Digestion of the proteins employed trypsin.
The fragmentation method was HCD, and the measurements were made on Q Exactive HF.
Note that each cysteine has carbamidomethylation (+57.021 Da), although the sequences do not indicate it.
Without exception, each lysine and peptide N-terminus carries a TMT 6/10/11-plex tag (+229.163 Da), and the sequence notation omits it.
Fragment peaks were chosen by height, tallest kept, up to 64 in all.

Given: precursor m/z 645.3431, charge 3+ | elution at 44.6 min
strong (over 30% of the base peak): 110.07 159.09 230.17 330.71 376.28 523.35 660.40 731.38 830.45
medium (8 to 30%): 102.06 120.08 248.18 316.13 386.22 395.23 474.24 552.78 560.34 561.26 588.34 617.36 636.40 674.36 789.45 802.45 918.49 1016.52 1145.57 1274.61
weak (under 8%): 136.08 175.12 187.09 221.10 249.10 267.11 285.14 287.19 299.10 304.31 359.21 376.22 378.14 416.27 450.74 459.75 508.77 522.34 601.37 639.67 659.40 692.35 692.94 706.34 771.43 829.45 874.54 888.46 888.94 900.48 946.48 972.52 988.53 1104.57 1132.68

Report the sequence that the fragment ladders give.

For the precursor at m/z 645.3431 in charge state 3+, the neutral mass is 1933.007 Da.

We read the y series from the C-terminus, starting from water plus a proton (19.018):
y1 376.28: +357.26 = K(+229.16)
y2 523.35: +147.07 = F
y3 660.40: +137.05 = H
y4 789.45: +129.05 = E
y5 918.49: +129.04 = E
y6 1104.57: +186.08 = W
Final y -> MH+: 829.44 = a gap, left open

For the b series, read from the N-terminus and start from a proton (1.007):
b1 359.21: +358.20 = E with the terminal +229.16
b2 474.24: +115.03 = D
b4 674.36: +200.12 = possibly L/I + S, or T + V
b5 731.38: +57.02 = G
b6 830.45: +99.07 = V
b7 1016.52: +186.07 = W
b8 1145.57: +129.05 = E
b9 1274.61: +129.04 = E
The gap from the last b ion to the whole peptide (MH+, less water) is 641.39, which corresponds to a gap, left open

Reading, N- to C-terminus: ED{200.12}GVWEEHFK (unresolved stretches are given as masses).

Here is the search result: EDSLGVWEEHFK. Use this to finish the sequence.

200.12 = SL (calculated 200.116)
The whole peptide comes to 1932.999 Da, against 1933.007 measured.

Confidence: very high, 99%
Peak assignments: 102.06 imm. E, 110.07 imm. H, 120.08 imm. F, 159.09 imm. W, 230.17 cleaved tag, 249.10 internal EH-18, 267.11 internal EH, 285.14 internal HF, 316.13 internal WE, 330.71 y3(2+), 359.21 b1, 376.28 y1, 386.22 y4-18(2+), 395.23 y4(2+), 450.74 y5-18(2+), 459.75 y5(2+), 474.24 b2, 523.35 y2, 552.78 y6(2+), 639.67 p-17(3+), 660.40 y3, 674.36 b4, 706.34 b10(2+), 731.38 b5, 789.45 y4, 802.45 a6, 830.45 b6, 900.48 y5-18, 918.49 y5, 988.53 a7, 1016.52 b7, 1104.57 y6, 1145.57 b8, 1274.61 b9